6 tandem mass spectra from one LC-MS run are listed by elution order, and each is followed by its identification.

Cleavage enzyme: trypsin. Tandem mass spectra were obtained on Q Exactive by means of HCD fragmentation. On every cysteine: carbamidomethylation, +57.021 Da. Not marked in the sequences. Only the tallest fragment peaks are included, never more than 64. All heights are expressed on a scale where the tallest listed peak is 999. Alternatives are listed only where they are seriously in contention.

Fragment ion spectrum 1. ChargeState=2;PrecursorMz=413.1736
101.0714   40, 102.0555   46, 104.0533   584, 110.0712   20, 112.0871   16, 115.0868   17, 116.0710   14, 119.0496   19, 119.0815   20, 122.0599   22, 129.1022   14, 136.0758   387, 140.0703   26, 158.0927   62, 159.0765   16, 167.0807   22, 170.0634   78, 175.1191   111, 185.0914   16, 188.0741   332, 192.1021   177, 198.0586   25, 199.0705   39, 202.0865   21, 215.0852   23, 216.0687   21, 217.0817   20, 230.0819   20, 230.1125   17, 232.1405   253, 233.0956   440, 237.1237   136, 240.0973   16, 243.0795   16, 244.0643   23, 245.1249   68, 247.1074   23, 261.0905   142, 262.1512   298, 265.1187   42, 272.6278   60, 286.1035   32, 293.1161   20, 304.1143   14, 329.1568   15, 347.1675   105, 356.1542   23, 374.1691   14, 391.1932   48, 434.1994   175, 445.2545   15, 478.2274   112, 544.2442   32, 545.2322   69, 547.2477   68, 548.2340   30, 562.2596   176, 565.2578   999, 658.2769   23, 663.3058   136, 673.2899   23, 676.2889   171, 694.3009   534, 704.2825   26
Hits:
1. MESSESR (confident)
Labelled peaks: immonium E = 102.0555 | immonium M = 104.0533 | immonium R-17 = 112.0871 | y1-17 = 158.0927 | y1 = 175.1191 | internal ES-18 = 199.0705 | internal ES = 217.0817 | a2 = 233.0956 | b2-18 = 243.0795 | y2-17 = 245.1249 | b2 = 261.0905 | y2 = 262.1512 | internal ESS-18 = 286.1035 | internal ESS = 304.1143 | y3-17 = 374.1691 | y3 = 391.1932 | y4 = 478.2274 | y5-18 = 547.2477 | y5-17 = 548.2340 | y5 = 565.2578 | y6-18 = 676.2889 | y6 = 694.3009

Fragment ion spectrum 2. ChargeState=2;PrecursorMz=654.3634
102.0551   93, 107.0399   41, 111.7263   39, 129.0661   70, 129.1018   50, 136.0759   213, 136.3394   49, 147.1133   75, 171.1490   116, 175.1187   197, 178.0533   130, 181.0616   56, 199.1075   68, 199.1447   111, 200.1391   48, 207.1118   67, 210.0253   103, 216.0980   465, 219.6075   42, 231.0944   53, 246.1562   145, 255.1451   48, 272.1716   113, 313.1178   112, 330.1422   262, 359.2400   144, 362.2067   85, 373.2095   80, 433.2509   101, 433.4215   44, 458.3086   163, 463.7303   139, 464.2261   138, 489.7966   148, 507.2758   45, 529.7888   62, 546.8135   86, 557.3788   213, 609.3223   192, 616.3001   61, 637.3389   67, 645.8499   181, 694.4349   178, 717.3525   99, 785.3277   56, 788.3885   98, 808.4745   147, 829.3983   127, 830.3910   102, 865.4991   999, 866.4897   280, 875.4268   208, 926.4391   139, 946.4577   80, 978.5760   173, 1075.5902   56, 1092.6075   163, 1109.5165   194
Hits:
1. TNNLGNHVVIAR (confident)
Labelled peaks: internal VV-28 = 171.1490 | y1 = 175.1187 | internal VV = 199.1447 | b2 = 216.0980 | y2 = 246.1562 | b3-17 = 313.1178 | b3 = 330.1422 | y3 = 359.2400 | y8(2+) = 433.2509 | y4 = 458.3086 | y9(2+) = 489.7966 | y10(2+) = 546.8135 | y5 = 557.3788 | prec-17(2+) = 645.8499 | y6 = 694.4349 | y7 = 808.4745 | y8 = 865.4991 | y9 = 978.5760 | y10-17 = 1075.5902 | y10 = 1092.6075

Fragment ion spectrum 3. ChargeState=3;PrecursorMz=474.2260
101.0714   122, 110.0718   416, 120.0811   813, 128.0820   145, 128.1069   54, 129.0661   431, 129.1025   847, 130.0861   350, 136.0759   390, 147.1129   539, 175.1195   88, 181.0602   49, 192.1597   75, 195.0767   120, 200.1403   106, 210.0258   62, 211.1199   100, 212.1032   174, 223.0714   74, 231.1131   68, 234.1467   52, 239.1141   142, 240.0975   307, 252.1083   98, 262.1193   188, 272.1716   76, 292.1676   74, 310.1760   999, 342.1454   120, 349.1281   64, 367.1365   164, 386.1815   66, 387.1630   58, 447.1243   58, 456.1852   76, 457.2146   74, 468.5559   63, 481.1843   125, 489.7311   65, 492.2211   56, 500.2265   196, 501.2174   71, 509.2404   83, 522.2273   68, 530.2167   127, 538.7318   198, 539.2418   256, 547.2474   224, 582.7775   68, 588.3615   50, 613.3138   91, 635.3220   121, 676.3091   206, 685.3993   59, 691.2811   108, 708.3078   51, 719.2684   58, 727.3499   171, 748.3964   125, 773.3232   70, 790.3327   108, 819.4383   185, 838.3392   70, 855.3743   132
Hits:
1. QQFNLNHNDYK (confident)
Labelled peaks: a1 = 101.0714 | immonium H = 110.0718 | immonium F = 120.0811 | y1-18 = 129.1025 | y1-17 = 130.0861 | immonium Y = 136.0759 | y1 = 147.1129 | b2-18 = 239.1141 | b2-17 = 240.0975 | internal NH = 252.1083 | internal FN = 262.1193 | y2-18 = 292.1676 | y2 = 310.1760 | internal HND = 367.1365 | b3-18 = 386.1815 | b3-17 = 387.1630 | prec-17(3+) = 468.5559 | b8-18(2+) = 489.7311 | b4-18 = 500.2265 | b4-17 = 501.2174 | y8(2+) = 509.2404 | y4-17 = 522.2273 | y4 = 539.2418 | b9-18(2+) = 547.2474 | y9(2+) = 582.7775 | b5-18 = 613.3138 | y5 = 676.3091 | b6-18 = 727.3499 | y6-17 = 773.3232 | y6 = 790.3327

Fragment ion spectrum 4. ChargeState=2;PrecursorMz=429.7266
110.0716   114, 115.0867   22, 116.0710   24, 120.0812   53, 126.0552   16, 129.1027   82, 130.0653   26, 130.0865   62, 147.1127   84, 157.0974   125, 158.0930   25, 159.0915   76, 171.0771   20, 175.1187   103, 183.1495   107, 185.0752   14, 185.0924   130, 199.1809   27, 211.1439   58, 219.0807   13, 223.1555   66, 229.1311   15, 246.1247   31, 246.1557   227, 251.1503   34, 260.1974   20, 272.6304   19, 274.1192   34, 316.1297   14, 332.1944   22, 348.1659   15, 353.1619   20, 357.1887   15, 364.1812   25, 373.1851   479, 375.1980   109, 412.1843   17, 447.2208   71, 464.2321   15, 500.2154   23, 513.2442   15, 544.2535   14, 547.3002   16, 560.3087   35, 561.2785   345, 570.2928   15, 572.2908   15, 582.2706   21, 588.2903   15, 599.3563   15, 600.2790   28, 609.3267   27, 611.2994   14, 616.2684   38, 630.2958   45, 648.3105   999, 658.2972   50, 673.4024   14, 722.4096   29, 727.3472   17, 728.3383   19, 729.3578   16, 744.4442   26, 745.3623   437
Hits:
1. LPSWEAR (confident)
Labelled peaks: internal PS-28 = 157.0974 | y1-17 = 158.0930 | immonium W = 159.0915 | y1 = 175.1187 | a2 = 183.1495 | internal PS = 185.0924 | b2 = 211.1439 | y2-17 = 229.1311 | internal SW-28 = 246.1247 | y2 = 246.1557 | y4-17(2+) = 272.6304 | internal SW = 274.1192 | internal WE = 316.1297 | y3-18 = 357.1887 | y6-18(2+) = 364.1812 | y6(2+) = 373.1851 | y3 = 375.1980 | internal PSWE = 500.2154 | y4-17 = 544.2535 | y4 = 561.2785 | y5-18 = 630.2958 | y5 = 648.3105 | y6-18 = 727.3472 | y6-17 = 728.3383 | y6 = 745.3623

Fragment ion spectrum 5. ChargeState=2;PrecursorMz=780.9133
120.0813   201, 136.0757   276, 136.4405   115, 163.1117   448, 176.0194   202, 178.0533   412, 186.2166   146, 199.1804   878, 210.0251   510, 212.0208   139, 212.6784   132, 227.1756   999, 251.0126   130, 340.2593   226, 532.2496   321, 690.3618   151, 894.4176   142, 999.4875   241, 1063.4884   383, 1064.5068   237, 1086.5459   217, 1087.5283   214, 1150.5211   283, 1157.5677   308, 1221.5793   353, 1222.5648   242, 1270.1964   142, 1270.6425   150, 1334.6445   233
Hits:
1. LIIASPM[Oxidation]ELSDEVK (fairly confident)
Labelled peaks: a2 = 199.1804 | b2 = 227.1756 | b3 = 340.2593 | y9(2+) = 532.2496 | y6 = 690.3618 | y9-64 = 999.4875 | y9 = 1063.4884 | y10 = 1150.5211 | y11-64 = 1157.5677 | y11 = 1221.5793 | y12-64 = 1270.6425 | y12 = 1334.6445

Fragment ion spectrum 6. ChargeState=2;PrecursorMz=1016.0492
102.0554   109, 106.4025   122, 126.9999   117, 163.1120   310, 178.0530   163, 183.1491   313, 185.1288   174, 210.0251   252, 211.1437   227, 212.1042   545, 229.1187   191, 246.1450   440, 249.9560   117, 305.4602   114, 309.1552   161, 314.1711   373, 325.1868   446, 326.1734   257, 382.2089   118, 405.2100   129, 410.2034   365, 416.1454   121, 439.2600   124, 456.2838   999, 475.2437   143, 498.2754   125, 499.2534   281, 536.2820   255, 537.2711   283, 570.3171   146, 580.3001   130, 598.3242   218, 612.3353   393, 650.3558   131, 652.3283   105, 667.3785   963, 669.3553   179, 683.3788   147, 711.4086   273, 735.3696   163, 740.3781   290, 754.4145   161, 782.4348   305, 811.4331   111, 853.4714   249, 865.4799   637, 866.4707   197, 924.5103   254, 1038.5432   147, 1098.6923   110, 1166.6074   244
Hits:
1. LAELGGAVAAAGGQPTPNPLNL (confident)
Labelled peaks: immonium E = 102.0554 | internal PL-28 = 183.1491 | b2 = 185.1288 | internal PL = 211.1437 | internal PN = 212.1042 | y2-17 = 229.1187 | y2 = 246.1450 | internal PNP = 309.1552 | b3 = 314.1711 | internal NPL = 325.1868 | internal PTPN = 410.2034 | y4-17 = 439.2600 | y4 = 456.2838 | internal PNPLN = 536.2820 | y5 = 570.3171 | b7 = 612.3353 | y6-17 = 650.3558 | y6 = 667.3785 | b8 = 711.4086 | b9 = 782.4348 | b10 = 853.4714 | y8 = 865.4799 | b11 = 924.5103 | b13 = 1038.5432 | b14 = 1166.6074